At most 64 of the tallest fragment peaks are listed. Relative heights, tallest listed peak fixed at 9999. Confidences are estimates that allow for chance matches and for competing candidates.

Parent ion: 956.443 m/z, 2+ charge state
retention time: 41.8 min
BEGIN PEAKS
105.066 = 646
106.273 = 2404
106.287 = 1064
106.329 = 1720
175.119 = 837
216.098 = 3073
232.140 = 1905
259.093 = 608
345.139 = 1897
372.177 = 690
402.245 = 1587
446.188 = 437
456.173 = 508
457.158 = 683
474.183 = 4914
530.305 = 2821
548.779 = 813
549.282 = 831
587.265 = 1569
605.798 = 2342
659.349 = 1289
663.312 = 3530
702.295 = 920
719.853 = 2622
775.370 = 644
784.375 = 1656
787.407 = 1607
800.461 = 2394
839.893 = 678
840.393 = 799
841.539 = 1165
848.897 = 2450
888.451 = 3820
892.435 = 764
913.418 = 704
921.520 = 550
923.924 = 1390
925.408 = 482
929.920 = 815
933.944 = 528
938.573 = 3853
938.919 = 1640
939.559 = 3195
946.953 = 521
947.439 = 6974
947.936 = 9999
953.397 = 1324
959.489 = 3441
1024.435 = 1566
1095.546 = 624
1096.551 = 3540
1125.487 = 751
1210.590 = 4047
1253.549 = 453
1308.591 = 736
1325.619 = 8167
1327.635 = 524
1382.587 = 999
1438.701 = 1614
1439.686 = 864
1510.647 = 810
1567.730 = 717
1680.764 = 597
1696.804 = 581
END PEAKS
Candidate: SQEEIDNHATQEGAGIGR
Posterior probability: 0.99
PTMs: none
Elemental formula: C76H122N26O32
Stretches of unproven order: S1-Q2, G13-A14, G15-I16
Fragment annotation: 947.936 [precursor-NH3^2]; 1325.619 [y13]; 947.439 [precursor-H2O^2]; 474.183 [b4]; 1210.590 [y12]; 888.451 [y9]; 1096.551 [y11]; 663.312 [y13^2]; 959.489 [y10]; 216.098 [b2]; 530.305 [y6]; 719.853 [y14^2]; 848.897 [y16^2]; 605.798 [y12^2]; 232.140 [y2]; 345.139 [b3]; 784.375 [y15^2]; 1438.701 [y14]; 787.407 [y8]; 402.245 [y4]; 587.265 [b5]; 1024.435 [b9]; 953.397 [b8]; 659.349 [y7]; 1382.587 [b12]; 702.295 [b6]; 175.119 [y1]; 549.282 [y11^2 M+1]; 548.779 [y11^2]; 1510.647 [b14]; 840.393 [y16-NH3^2]; 1125.487 [b10]; 1308.591 [y13-NH3]; 1567.730 [y15]; 372.177 [internal-EEI]; 457.158 [b4-NH3]; 839.893 [y16-H2O^2]; 775.370 [y15-H2O^2]; 259.093 [internal-EE]; 1680.764 [b16]; 1696.804 [y16]; 456.173 [b4-H2O]; 1253.549 [b11]; 446.188 [a4]

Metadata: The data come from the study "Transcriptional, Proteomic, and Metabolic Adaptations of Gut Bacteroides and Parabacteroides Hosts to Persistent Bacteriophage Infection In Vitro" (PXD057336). Digest: trypsin. Recorded with HCD fragmentation (instrument: Orbitrap Exploris 480).